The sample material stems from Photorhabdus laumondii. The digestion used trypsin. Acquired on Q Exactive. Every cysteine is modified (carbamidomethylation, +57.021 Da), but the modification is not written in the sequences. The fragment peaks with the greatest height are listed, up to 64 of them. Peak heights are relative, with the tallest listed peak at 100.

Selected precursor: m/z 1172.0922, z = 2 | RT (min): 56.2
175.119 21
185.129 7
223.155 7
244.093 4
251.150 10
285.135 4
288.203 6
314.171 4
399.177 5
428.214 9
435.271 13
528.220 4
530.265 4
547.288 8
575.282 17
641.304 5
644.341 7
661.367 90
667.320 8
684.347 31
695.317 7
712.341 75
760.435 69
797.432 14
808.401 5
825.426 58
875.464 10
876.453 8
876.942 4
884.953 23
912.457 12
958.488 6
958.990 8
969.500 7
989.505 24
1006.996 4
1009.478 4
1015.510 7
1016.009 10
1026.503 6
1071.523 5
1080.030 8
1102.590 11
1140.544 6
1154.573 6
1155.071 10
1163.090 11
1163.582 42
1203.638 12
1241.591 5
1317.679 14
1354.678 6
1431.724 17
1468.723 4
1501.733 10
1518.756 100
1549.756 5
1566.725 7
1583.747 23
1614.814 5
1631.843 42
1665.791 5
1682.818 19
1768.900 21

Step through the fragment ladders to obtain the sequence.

Charge 2+ and m/z 1172.0922 put the neutral mass of the precursor at 2342.170 Da.

y fragments, read from the C-terminus, starting with one water and one proton (19.018):
y1 175.119: +156.101 = R
y2 288.203: +113.084 = L/I
y3 435.271: +147.068 = F
y5 661.367: +226.096 = tentatively E + P, order unknown
y6 760.435: +99.068 = V
y7 875.464: +115.029 = D
y8 989.505: +114.041 = N
y9 1102.590: +113.085 = L/I
y10 1203.638: +101.048 = T
y11 1317.679: +114.041 = N
y12 1431.724: +114.045 = N
y13 1518.756: +87.032 = S
y14 1631.843: +113.087 = L/I
y15 1768.900: +137.057 = H
Whole peptide (MH+) minus the last y ion: 574.28 = an unassigned stretch

b-ion series, N-terminus onward, starting at 1.007 (a proton):
b2 185.129: +184.122 = tentatively A + L/I, order unknown
b3 314.171: +129.042 = E
b4 428.214: +114.043 = N
b5 575.282: +147.068 = F
b6 712.341: +137.059 = H
b7 825.426: +113.085 = L/I
b8 912.457: +87.031 = S
b9 1026.503: +114.046 = N
b10 1140.544: +114.041 = N
b11 1241.591: +101.047 = T
b12 1354.678: +113.087 = L/I
b13 1468.723: +114.045 = N
b14 1583.747: +115.024 = D
b15 1682.818: +99.071 = V

These steps get as far as [184.122 Da]ENFHLSNNTLNDV[226.096 Da]FLR, leaving the gaps open. L is written for L/I.

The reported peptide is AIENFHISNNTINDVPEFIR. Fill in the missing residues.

Gap 184.122 -> AI (184.121)
Gap 226.096 -> PE (226.095)
Peptide mass: 2342.166 Da (calculated).

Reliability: very high
Labelled peaks: y1 = 175.12, b2 = 185.13, int(HI-28) = 223.16, int(EN) = 244.09, int(HI) = 251.15, int(FH) = 285.14, y2 = 288.20, b3 = 314.17, int(NFH) = 399.18, b4 = 428.21, y3 = 435.27, int(ENFH) = 528.22, y4-17 = 547.29, b5 = 575.28, y5-17 = 644.34, y5 = 661.37, a6 = 684.35, b6-17 = 695.32, b6 = 712.34, y6 = 760.44, a7 = 797.43, b7-17 = 808.40, b7 = 825.43, y7 = 875.46, y7 iso1 = 876.45, y15^2+ = 884.95, b8 = 912.46, y16^2+ = 958.49, y16^2+ iso1 = 958.99, y8 = 989.51, y17-17^2+ = 1007.00, b9-17 = 1009.48, y17^2+ = 1015.51, y17^2+ iso1 = 1016.01, b9 = 1026.50, y18-17^2+ = 1071.52, y18^2+ = 1080.03, y9 = 1102.59, b10 = 1140.54, precursor-18^2+ = 1163.09, precursor-17^2+ = 1163.58, y10 = 1203.64, b11 = 1241.59, y11 = 1317.68, b12 = 1354.68, y12 = 1431.72, b13 = 1468.72, y13-17 = 1501.73, y13 = 1518.76, b14-17 = 1566.73, b14 = 1583.75, y14-17 = 1614.81, y14 = 1631.84, b15-17 = 1665.79, b15 = 1682.82, y15 = 1768.90